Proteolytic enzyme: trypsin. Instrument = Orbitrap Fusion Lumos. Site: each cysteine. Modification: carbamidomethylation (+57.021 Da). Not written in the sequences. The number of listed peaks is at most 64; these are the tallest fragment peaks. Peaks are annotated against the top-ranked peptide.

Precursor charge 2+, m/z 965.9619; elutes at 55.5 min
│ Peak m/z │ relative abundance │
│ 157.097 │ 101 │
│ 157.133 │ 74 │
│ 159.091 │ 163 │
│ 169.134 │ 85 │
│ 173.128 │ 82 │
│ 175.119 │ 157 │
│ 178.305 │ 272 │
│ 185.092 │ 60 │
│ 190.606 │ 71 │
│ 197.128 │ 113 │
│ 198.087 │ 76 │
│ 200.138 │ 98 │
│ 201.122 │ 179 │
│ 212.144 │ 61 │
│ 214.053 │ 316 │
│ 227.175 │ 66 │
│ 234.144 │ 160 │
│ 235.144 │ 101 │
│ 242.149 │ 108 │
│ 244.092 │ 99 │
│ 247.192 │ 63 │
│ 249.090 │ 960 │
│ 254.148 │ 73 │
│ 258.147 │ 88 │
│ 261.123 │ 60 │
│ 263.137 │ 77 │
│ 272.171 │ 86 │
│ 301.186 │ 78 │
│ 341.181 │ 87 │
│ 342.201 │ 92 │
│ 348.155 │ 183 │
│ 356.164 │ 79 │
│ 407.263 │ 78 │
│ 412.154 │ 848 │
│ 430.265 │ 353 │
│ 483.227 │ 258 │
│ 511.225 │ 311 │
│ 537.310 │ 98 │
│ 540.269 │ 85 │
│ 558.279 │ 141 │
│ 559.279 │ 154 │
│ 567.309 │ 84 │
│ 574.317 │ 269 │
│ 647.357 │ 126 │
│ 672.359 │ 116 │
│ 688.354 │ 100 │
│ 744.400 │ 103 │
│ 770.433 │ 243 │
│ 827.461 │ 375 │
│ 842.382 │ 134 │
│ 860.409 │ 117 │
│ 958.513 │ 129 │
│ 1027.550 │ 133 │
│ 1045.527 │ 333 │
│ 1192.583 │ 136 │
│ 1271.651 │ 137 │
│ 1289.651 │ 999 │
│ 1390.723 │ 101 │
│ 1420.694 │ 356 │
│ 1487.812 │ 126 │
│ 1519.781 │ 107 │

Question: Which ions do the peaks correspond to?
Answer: 1289.651 = y13, 249.090 = b2, 412.154 = b3, 827.461 = y9, 1420.694 = y14, 430.265 = y4, 1045.527 = y11, 511.225 = b4, 574.317 = y6, 483.227 = a4, 770.433 = y8, 348.155 = b3-CH4SO, 234.144 = y2, 1271.651 = y13-H2O, 1192.583 = y12, 958.513 = y10, 197.128 = internal PV, 1519.781 = y15, 157.097 = internal VG, 235.144 = internal YV-CO, 341.181 = internal PVGS, 169.134 = internal PV-CO, 263.137 = internal YV, 254.148 = internal GPV, 185.092 = b2-CH4SO

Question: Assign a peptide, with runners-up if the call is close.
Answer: {"TM(ox)YVMPFSMGPVGSPVSK": "99%"}

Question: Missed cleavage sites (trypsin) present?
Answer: No missed sites.

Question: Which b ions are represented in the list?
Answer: b2, b3 and b4.

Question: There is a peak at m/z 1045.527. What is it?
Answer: At m/z 1045.527: y11, corresponding to the last 11 residues (SMGPVGSPVSK), charge 1+.

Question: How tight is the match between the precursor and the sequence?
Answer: The calculated value is m/z 965.9592, and the resulting error is +2.8 ppm.